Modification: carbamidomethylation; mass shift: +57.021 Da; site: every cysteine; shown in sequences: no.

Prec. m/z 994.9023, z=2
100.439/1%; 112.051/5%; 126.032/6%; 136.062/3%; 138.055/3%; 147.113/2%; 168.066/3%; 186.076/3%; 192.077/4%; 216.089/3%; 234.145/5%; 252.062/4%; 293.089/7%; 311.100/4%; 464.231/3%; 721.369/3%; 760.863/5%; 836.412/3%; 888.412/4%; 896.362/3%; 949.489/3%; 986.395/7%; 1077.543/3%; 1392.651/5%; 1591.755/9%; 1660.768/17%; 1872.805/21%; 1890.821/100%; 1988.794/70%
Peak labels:
m/z 147.113: y1
m/z 234.145: y2
m/z 464.231: y4
m/z 721.369: y6
m/z 760.863: y13++
m/z 836.412: y7
m/z 888.412: y16-H3PO4++
m/z 949.489: y8
m/z 986.395: precursor-NH3++
m/z 1077.543: y9
m/z 1392.651: y12
m/z 1591.755: y14
m/z 1660.768: y15-H3PO4
m/z 1988.794: precursor
Best match: DDS(ph)AQGEEQLDKETESK, 0.99
Mods: phosphorylation on S3 | Molecular formula: C75H122N21O40P | Theoretical neutral mass: 1987.7896 Da | Mass error: +0.2 ppm | Backbone bonds with an ion: 10 of 16 | Observed mass: 1987.790 Da

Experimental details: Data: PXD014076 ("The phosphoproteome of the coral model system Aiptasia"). The sample under study is from Exaiptasia diaphana. The sample: material: whole anemones; extract: TiO2 phosphopeptide enrichment after high pH fractionation. Proteolysis was carried out with trypsin. Charge deconvolution was applied to those fragments whose charge was readable.